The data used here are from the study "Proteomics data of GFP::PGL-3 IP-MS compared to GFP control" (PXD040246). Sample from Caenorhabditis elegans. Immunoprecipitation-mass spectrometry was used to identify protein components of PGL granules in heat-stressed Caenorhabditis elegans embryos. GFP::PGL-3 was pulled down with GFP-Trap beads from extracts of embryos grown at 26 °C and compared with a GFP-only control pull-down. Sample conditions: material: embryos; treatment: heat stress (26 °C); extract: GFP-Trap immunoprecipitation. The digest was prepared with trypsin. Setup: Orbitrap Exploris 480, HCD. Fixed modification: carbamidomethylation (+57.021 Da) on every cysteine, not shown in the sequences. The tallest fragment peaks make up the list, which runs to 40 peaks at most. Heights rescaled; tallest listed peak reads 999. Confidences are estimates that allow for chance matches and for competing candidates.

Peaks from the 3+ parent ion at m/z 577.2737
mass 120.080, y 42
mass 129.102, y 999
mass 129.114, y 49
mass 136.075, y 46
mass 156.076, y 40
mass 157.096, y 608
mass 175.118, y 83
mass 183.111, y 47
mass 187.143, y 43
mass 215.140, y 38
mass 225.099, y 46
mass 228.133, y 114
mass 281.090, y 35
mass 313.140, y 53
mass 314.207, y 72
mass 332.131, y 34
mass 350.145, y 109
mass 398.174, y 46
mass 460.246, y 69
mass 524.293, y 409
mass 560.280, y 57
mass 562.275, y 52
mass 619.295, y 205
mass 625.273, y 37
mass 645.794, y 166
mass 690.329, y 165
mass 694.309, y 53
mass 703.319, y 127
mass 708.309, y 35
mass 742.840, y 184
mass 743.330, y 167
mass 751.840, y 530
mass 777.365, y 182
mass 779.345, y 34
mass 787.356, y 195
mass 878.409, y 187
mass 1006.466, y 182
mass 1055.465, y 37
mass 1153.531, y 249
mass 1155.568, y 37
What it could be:
1. GVAPN(+0.98)HFQTSAGNCLR 0.98
PTMs: deamidation on N5 | Molecular formula: C72H112N24O24S | Error: -0.5 ppm | Matched intensity: 80% | Cleavages seen: 12 of 15 | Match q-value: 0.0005 | Taxon: Caenorhabditis elegans | Measured neutral mass: 1728.799 Da
Peaks accounted for: 129.102: a2; 157.096: b2; 751.840: y13++; 1153.531: y10; 619.295: y5; 787.356: y14++; 878.409: y8; 742.840: y13-H2O++; 1006.466: y9; 777.365: y7; 743.330: y13-NH3++; 645.794: y11++; 690.329: y6; 703.319: y12++; 228.133: b3; 350.145: int. PN(+0.98)H; 175.118: y1; 694.309: y12-H2O++; 562.275: y4; 129.114: imm(R); 120.080: imm(F); 625.273: int. PN(+0.98)HFQ